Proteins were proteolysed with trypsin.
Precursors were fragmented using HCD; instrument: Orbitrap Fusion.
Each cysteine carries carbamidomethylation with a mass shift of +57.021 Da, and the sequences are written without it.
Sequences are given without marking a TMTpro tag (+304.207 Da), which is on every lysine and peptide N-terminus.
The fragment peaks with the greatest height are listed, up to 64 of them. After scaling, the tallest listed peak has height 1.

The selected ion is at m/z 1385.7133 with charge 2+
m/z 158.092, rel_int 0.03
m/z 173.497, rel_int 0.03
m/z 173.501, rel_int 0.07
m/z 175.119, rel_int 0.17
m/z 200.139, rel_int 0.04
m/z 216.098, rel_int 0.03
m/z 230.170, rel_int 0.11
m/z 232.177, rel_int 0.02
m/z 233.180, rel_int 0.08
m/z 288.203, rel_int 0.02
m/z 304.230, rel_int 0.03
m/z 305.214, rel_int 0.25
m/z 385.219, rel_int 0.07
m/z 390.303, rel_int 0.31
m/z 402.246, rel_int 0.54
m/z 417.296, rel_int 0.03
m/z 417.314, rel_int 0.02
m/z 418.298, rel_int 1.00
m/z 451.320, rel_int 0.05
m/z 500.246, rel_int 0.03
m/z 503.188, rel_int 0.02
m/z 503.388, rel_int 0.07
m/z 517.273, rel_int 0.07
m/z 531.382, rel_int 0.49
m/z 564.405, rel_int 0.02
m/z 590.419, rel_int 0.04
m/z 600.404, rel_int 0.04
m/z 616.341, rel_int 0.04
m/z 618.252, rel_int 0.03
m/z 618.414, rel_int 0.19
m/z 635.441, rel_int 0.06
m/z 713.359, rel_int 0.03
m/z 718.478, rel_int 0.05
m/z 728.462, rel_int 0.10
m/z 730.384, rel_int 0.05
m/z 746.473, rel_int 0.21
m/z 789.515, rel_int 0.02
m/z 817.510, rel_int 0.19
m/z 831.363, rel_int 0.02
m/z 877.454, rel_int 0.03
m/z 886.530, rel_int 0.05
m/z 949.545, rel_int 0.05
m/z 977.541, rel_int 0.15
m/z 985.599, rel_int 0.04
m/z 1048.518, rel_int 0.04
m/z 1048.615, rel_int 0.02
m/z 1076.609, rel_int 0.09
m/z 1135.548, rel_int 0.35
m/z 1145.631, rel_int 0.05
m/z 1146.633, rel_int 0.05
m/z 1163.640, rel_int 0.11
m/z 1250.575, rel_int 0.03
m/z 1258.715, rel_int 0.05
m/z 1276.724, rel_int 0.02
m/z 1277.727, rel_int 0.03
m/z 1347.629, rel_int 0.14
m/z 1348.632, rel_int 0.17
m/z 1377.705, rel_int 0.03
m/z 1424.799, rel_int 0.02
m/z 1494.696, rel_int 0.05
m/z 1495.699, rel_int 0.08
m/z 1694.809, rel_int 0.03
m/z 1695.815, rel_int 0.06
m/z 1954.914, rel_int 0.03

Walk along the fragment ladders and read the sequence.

The 2+ precursor ion, m/z 1385.7133, has neutral mass 2769.412 Da.

y ladder, read from the C-terminal end, beginning with water plus a proton (19.018):
y1 175.119: +156.101 = R
y2 288.203: +113.084 = L/I
y3 402.246: +114.043 = N
y4 517.273: +115.027 = D
y5 616.341: +99.068 = V
y6 730.384: +114.043 = N
y7 877.454: +147.070 = F
y9 1048.518: +171.064 = tentatively G + N, order unknown
y10 1135.548: +87.030 = S
y11 1250.575: +115.027 = D
y12 1347.629: +97.054 = P
y13 1494.696: +147.067 = F
y15 1694.809: +200.113 = tentatively L/I + S, or T + V, order unknown
MH+ minus the last y ion: 1075.61 = residues left unassigned

b series, read from the N-terminus, starting from a proton (1.007):
b1 418.298: +417.291 = L/I with the terminal +304.21
b2 531.382: +113.084 = L/I
b3 618.414: +87.032 = S
b4 746.473: +128.059 = Q
b5 817.510: +71.037 = A
b6 977.541: +160.031 = C(+57.02)
b7 1076.609: +99.068 = V
b8 1163.640: +87.031 = S
b9 1276.724: +113.084 = L/I

Reading, N- to C-terminus: LLSQACVSLFPDS[171.064 Da]FNVDNLR (unresolved stretches are given as masses). L = Leu or Ile.

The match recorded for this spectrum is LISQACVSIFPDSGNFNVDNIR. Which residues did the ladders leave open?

The gap of 171.064 is GN, calculated 171.064.
Its calculated mass is 2769.408 Da, and the precursor gives 2769.412.

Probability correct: 99%
Identified fragments:
158.09: y1-NH3
175.12: y1
216.10: internal SQ
288.20: y2
305.21: whole tag
385.22: y3-NH3
390.30: a1
402.25: y3
418.30: b1
500.25: y4-NH3
503.39: a2
517.27: y4
531.38: b2
590.42: a3
600.40: b3-H2O
616.34: y5
618.25: internal PDSGNF
618.41: b3
713.36: y6-NH3
718.48: a4
728.46: b4-H2O
730.38: y6
746.47: b4
789.52: a5
817.51: b5
877.45: y7
949.55: a6
977.54: b6
1048.52: y9
1048.62: a7
1076.61: b7
1135.55: y10
1145.63: b8-H2O
1146.63: b8-H2O M+1
1163.64: b8
1250.58: y11
1258.72: b9-H2O
1276.72: b9
1277.73: b9 M+1
1347.63: y12
1348.63: y12 M+1
1494.70: y13
1495.70: y13 M+1
1694.81: y15